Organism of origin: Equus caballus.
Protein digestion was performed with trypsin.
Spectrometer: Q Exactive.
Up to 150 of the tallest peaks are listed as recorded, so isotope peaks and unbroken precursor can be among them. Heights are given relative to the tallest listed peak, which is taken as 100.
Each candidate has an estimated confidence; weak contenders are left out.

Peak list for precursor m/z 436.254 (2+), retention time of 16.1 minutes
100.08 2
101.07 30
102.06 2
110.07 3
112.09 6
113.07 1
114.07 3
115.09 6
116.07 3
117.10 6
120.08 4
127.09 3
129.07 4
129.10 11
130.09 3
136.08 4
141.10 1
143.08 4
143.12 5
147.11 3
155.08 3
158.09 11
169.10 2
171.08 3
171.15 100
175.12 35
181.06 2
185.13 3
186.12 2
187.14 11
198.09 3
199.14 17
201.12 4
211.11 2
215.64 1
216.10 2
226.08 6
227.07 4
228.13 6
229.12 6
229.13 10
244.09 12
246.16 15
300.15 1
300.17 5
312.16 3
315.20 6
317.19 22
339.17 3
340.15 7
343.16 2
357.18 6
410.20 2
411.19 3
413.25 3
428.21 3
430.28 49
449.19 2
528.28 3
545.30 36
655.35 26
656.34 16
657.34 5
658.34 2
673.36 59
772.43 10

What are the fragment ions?
175.12 = y1; 246.16 = y2; 317.19 = y3; 430.28 = y4; 215.64 = y4^2; 545.30 = y5; 673.36 = y6; 772.43 = y7; 199.14 = b2; 158.09 = y1-NH3; 229.13 = y2-NH3; 300.17 = y3-NH3; 413.25 = y4-NH3; 528.28 = y5-NH3; 655.35 = y6-H2O; 656.34 = y6-NH3; 171.15 = a2; 115.09 = int(AA-CO); 143.08 = int(AA); 185.13 = int(LA); 201.12 = int(DL-CO); 216.10 = int(QD-CO); 228.13 = int(VQ); 229.12 = int(DL); 244.09 = int(QD); 300.15 = int(DLA); 343.16 = int(VQD); 357.18 = int(QDL); 428.21 = int(QDLA); 101.07 = Q immonium; 112.09 = R-NH3 immonium; 657.34 = y6-NH3 13C; 658.34 = y6-NH3 13C2

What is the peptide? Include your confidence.
VVQDLAAR
Estimated confidence: 0.99

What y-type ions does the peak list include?
y1, y2, y3, y4, y5, y6 and y7.

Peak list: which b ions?
b2.

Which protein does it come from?
Laminin subunit beta 2 (LAMB2, F7BK38), residues 1238 to 1245.

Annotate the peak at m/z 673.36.
Ion y6 is the peak at m/z 673.36: the last 6 residues (QDLAAR), charge 1+.